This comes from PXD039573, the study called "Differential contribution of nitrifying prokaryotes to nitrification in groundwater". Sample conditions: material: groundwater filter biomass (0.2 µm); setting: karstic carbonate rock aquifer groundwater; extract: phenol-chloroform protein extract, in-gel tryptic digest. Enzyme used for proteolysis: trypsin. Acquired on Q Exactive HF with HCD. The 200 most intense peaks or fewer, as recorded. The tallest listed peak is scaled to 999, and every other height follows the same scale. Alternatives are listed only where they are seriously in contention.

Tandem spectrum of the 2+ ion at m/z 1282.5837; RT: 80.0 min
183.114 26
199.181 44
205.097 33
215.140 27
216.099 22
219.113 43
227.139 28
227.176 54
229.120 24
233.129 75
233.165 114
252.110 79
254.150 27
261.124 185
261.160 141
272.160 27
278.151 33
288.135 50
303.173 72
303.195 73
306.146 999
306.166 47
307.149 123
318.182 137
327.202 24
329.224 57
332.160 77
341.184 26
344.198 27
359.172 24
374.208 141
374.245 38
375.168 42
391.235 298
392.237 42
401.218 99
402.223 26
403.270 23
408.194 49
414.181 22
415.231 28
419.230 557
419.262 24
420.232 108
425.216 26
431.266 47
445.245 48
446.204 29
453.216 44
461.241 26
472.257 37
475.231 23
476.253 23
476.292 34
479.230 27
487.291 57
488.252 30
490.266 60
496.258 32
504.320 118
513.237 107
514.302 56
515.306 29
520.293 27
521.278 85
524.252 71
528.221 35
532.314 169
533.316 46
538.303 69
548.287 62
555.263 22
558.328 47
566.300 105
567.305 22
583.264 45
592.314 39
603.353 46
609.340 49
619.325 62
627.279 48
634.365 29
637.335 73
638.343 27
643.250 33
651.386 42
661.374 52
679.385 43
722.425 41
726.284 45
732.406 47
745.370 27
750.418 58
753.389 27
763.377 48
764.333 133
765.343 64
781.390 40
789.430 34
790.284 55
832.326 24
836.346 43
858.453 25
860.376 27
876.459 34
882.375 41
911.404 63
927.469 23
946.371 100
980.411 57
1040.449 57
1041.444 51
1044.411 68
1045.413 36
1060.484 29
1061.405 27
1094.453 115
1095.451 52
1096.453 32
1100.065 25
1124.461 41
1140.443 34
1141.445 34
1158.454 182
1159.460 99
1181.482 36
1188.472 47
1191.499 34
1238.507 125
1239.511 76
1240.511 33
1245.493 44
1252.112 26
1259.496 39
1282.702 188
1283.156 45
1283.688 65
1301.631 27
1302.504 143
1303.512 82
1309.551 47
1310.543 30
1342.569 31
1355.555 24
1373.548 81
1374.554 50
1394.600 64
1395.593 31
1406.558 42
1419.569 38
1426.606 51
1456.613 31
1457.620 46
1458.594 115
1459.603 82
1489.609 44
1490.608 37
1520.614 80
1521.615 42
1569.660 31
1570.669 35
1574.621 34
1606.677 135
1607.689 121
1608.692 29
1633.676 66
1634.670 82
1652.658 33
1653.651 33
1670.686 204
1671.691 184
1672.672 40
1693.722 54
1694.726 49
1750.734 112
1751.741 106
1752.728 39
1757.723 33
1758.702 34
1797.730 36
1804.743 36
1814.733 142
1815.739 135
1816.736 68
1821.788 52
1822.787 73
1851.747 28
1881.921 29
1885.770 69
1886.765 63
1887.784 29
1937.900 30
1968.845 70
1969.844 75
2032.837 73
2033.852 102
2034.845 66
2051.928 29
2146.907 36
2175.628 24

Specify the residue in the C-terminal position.
Y, tyrosine.

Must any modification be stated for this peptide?
Yes, record oxidation on M14.

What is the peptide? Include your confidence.
TGFIIFAGSPDGVM[Oxidation]DEFHNPYAY [high]

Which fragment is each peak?
internal AGS (216.099); a3 (278.151); b3-H2O (288.135); b3 (306.146); b3 M+1 (307.149); internal GFI (318.182); internal PYA (332.160); internal FII (374.245); internal NPY (375.168); a4 (391.235); a4 M+1 (392.237); b4-H2O (401.218); b4-H2O M+1 (402.223); internal EFH (414.181); b4 (419.230); b4 M+1 (420.232); internal GFII (431.266); internal NPYA (446.204); a5 (504.320); y4 (513.237); b5-H2O (514.302); b5-H2O M+1 (515.306); internal EFHN (528.221); b5 (532.314); b5 M+1 (533.316); y5 (627.279); a6 (651.386); b6-H2O (661.374); b6 (679.385); a7 (722.425); b7-H2O (732.406); b7 (750.418); y6 (764.333); y6 M+1 (765.343); b8-H2O (789.430); b9-H2O (876.459); y7 (911.404); y8 (1040.449); y8 M+1 (1041.444); y10-CH4SO (1238.507); y10-CH4SO M+1 (1239.511); y10-CH4SO M+2 (1240.511); y10 (1302.504); y10 M+1 (1303.512); y12-CH4SO (1394.600); y12-CH4SO M+1 (1395.593); y12 (1458.594); y12 M+1 (1459.603); y14-CH4SO (1606.677); y14-CH4SO M+1 (1607.689); y14-CH4SO M+2 (1608.692); y14-H2O (1652.658); y14-H2O M+1 (1653.651); y14 (1670.686); y14 M+1 (1671.691); y15-CH4SO (1693.722); y15-CH4SO M+1 (1694.726); y16-CH4SO (1750.734); y16-CH4SO M+1 (1751.741); y15 (1757.723); y16 (1814.733); y16 M+1 (1815.739); y16 M+2 (1816.736); y17 (1885.770); y17 M+1 (1886.765); y17 M+2 (1887.784); y18-CH4SO (1968.845); y18-CH4SO M+1 (1969.844); y18 (2032.837); y18 M+1 (2033.852); y18 M+2 (2034.845); b19 (2051.928)

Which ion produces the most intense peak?
m/z 306.146 represents b3, namely the first 3 residues (TGF), charge 1+.

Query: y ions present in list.
y4, y5, y6, y7, y8, y10, y12, y14, y15, y16, y17 and y18.

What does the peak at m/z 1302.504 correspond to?
mz=1302.504; ion=y10; description=the last 10 residues (MDEFHNPYAY), charge 1+